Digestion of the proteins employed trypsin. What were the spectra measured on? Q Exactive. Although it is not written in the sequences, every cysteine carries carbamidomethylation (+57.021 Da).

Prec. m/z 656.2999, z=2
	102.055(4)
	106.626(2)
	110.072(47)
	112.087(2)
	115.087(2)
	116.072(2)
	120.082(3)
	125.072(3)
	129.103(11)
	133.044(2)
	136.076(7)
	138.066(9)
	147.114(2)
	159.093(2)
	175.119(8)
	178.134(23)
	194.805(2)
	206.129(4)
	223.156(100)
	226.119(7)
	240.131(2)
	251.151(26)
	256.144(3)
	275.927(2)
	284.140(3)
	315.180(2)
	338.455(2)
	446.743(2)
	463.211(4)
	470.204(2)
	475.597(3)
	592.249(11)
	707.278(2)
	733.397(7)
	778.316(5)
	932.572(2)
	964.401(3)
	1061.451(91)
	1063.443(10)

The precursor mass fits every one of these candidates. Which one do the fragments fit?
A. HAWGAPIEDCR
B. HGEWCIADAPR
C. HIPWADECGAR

C
The b and y ion matches total 1 for A, 1 for B and 8 for C.

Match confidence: very high, 99%
Peak labels: 175.119: y1 +R; 463.211: y4 +CGA; 592.249: y5 +E; 707.278: y6 +D; 778.316: y7 +A; 964.401: y8 +W; 1061.451: y9 +P; 251.151: b2 +HI; 223.156: a2; 256.144: PW-CO internal; 284.140: PW internal; 470.204: PWAD internal; 102.055: imm(E); 110.072: imm(H); 112.087: imm(R-NH3); 133.044: imm(C(cam)); 159.093: imm(W)